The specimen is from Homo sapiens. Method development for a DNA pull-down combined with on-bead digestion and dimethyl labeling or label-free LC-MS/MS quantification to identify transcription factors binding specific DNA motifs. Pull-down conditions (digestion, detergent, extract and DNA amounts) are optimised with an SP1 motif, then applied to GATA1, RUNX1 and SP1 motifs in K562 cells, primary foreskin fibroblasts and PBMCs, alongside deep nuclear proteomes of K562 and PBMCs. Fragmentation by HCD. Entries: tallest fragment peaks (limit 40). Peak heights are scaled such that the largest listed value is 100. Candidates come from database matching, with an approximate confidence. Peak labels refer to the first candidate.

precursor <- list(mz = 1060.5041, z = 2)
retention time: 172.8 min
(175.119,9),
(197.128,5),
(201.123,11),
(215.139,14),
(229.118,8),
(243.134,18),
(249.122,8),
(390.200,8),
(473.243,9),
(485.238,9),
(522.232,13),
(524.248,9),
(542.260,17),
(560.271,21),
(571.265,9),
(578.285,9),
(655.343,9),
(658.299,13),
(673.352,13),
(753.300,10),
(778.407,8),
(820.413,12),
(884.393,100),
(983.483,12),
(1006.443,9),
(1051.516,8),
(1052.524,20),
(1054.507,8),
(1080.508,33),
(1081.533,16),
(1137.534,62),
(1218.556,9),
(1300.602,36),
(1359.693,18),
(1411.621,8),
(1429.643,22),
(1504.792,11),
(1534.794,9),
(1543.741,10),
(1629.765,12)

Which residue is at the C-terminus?
L/I, that is, leucine or isoleucine.

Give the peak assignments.
571.265: y5, 658.299: y6 +S, 884.393: y8 +PE, 1080.508: y10 +PV, 1300.602: y12 +YG, 1429.643: y13 +E, 1629.765: y15 +SL, 243.134: b2 +EI, 390.200: b3 +F, 578.285: b5 +TS, 820.413: b7 +LE, 983.483: b8 +Y, 1137.534: b10 +GP, 1411.621: y13-H2O, 473.243: b4-H2O, 560.271: b5-H2O, 673.352: b6-H2O, 215.139: a2, 1051.516: precursor-H2O++, 197.128: internal PV, 201.123: internal SL, 249.122: internal FT, 522.232: internal PESHA

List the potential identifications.
EIFTSLEYGPVPESHAC[Carbamidomethyl]AL
P(correct): 99%
Runners-up: none

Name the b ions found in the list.
b2, b3, b5, b7, b8 and b10.

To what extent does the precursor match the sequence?
Since the calculated m/z is 1060.5039, the error works out to +0.2 ppm.

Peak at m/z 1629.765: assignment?
The peak at m/z 1629.765 belongs to y15, i.e. the last 15 residues (SLEYGPVPESHACAL), charge 1+.